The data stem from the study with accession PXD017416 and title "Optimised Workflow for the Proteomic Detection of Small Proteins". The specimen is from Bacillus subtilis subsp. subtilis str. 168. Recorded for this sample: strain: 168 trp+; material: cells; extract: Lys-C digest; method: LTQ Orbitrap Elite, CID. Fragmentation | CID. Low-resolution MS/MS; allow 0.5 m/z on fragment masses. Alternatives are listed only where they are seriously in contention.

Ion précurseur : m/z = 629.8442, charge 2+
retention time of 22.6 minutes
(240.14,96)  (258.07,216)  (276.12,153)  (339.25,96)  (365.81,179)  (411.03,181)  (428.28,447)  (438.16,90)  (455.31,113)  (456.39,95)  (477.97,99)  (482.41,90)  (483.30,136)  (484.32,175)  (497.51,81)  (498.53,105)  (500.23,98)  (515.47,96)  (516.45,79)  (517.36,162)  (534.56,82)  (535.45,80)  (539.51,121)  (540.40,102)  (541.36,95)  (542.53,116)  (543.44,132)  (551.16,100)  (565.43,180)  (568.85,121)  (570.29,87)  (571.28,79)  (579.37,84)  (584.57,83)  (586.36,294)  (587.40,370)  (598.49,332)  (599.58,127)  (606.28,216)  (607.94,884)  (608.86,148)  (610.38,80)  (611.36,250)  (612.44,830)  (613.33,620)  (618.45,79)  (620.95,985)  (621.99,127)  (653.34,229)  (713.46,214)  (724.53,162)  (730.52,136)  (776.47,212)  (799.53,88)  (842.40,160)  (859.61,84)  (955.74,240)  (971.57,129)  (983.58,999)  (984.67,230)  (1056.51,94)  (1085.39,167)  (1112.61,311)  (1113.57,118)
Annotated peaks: 276.12 is y2 +EK; 606.28 is y6; 776.47 is y8 +GI; 483.30 is b5; 724.53 is b8 +GIA; 983.58 is b11 +GSD; 1112.61 is b12 +E; 455.31 is a5; 620.95 is p-H2O^2+; 984.67 is b11 13C; 1113.57 is b12 13C
Proposed peptide: GARVVGIAGSDEK
Chance of being right: 99%
Chemical formula: C52H91N17O19; Calculated monoisotopic mass: 1257.6677 Da; Matched intensity: 28%; Bonds covered: 5 of 12; Measured neutral mass: 1257.674 Da